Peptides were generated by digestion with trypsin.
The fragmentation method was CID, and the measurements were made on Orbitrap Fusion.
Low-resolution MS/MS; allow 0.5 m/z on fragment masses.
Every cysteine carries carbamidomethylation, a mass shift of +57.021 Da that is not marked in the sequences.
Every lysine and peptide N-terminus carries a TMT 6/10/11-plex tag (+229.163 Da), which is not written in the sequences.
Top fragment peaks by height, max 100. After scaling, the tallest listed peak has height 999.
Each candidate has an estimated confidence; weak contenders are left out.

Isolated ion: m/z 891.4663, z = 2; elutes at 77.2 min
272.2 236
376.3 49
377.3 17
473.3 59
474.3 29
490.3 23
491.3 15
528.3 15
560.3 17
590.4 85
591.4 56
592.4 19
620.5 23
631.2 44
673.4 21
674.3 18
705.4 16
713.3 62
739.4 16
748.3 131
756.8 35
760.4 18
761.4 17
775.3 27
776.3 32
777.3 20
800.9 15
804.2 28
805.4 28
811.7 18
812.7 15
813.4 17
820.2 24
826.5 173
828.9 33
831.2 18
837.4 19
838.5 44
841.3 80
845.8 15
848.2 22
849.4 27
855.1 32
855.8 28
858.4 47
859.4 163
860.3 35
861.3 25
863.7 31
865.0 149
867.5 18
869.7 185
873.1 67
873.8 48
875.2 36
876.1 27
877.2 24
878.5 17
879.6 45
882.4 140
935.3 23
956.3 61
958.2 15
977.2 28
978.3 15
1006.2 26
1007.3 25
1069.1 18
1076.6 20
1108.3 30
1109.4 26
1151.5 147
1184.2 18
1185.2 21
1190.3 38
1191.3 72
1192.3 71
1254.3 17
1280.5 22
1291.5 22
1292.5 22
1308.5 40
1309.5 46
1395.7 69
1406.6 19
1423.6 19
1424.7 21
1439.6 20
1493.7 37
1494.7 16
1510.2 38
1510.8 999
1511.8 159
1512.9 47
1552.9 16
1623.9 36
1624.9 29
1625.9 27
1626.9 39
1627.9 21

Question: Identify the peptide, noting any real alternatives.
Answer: LNAGQIPLDEDDPR
Match probability: 99%

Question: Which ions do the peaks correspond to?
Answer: 272.2 (y2), 590.4 (y10-H2O(2+)), 631.2 (y5), 713.3 (b5), 826.5 (b6), 841.3 (y7-H2O), 859.4 (y7), 860.3 (y7 13C), 882.4 (precursor-H2O(2+)), 956.3 (y8), 1151.5 (b9), 1280.5 (b10), 1395.7 (b11), 1439.6 (y13), 1493.7 (b12-NH3), 1494.7 (b12-NH3 13C), 1510.8 (b12), 1511.8 (b12 13C)

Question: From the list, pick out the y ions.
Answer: y2, y5, y7, y8 and y13.